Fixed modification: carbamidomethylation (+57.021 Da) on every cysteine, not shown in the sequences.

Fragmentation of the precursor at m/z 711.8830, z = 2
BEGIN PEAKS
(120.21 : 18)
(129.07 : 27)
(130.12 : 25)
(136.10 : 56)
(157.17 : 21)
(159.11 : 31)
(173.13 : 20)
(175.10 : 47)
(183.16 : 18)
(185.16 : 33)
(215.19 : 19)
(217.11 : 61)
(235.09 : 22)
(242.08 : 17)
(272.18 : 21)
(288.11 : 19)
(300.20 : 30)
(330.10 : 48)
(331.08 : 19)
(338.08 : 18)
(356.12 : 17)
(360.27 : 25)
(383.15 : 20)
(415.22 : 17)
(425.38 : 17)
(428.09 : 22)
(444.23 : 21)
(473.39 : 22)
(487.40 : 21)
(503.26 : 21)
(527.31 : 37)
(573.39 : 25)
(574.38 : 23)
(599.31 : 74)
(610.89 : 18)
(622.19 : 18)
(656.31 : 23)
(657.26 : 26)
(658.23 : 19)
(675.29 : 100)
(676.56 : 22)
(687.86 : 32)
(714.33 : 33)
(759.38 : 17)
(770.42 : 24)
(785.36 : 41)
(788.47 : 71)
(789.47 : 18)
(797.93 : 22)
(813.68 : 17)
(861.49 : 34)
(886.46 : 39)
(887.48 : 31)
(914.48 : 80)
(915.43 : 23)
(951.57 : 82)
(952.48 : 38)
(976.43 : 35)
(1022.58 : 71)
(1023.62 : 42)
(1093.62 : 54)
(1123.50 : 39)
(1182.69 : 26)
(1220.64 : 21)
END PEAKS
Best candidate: TDLAAYLTAATGVR - 0.99
Precursor error: +0.0 ppm
Explained intensity: 42%
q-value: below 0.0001
Protein match: Histidinol-phosphate aminotransferase (hisC, A0QX82)
Location: 75-88
Organism: Mycolicibacterium smegmatis
Observed mass: 1421.751 Da
Fragment assignments: 136.10 = imm(Y) | 157.17 = y1-H2O | 175.10 = y1 | 217.11 = b2 | 330.10 = b3 | 383.15 = b4-H2O | 415.22 = y4-NH3 | 444.23 = a5 | 503.26 = y5 | 574.38 = y6 | 675.29 = y7 | 770.42 = y8-H2O | 788.47 = y8 | 789.47 = y8 M+1 | 951.57 = y9 | 952.48 = y9 M+1 | 1022.58 = y10 | 1023.62 = y10 M+1 | 1093.62 = y11 | 1220.64 = a13

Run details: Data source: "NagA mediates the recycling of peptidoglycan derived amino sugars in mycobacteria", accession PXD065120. Sample species: Mycolicibacterium smegmatis. The digesting enzyme was trypsin. Measured on Orbitrap Fusion. Expect fragment mass errors of up to 0.5 m/z.